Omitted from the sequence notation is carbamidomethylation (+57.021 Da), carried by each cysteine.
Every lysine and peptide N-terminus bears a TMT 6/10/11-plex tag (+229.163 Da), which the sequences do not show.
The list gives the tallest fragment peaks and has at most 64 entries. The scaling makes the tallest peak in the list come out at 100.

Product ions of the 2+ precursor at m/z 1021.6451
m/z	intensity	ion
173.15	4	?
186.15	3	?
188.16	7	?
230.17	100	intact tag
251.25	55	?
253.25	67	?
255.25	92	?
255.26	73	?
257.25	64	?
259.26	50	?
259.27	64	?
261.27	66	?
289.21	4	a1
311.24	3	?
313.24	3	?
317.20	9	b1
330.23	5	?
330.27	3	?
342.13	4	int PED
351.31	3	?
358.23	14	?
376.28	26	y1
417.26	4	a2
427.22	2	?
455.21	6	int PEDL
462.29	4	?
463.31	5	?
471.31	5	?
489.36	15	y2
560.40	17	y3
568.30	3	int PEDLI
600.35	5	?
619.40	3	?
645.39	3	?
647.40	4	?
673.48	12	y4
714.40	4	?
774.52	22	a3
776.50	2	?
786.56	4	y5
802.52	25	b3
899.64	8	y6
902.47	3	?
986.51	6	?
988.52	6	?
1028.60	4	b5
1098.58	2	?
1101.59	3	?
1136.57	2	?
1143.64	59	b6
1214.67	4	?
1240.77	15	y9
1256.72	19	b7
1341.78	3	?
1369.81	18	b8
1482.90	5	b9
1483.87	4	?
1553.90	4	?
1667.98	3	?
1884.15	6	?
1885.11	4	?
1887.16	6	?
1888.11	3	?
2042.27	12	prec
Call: SQKPEDLILALK
Match probability: 99%
Mods: only the fixed ones; Chemical formula: C85[13C]12H167N18[15N]3O25; Precursor mass error: +0.0 ppm; Explained intensity: 37%; Backbone bonds with an ion: 9 of 11; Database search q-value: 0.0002; From protein: Vitellogenin (MGAL_10B083961, A0A8B6F3S5); Position in protein: 569-580; Organism: Mytilus galloprovincialis

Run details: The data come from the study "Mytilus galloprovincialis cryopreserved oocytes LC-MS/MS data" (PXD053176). The origin of the sample is Mytilus galloprovincialis. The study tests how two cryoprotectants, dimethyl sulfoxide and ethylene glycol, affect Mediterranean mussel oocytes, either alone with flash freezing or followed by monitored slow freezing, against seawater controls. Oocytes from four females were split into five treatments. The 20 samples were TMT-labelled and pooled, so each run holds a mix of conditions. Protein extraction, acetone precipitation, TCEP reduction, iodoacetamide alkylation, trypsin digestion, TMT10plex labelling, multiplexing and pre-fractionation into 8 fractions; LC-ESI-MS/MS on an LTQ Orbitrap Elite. Experimental condition: material: oocytes; multiplexed conditions: seawater control, DMSO 1.5 M, ethylene glycol 1.5 M, each cryoprotectant with flash freezing or monitored slow freezing; fraction: 7. The proteins were cleaved with trypsin. MS instrument: LTQ Orbitrap Elite.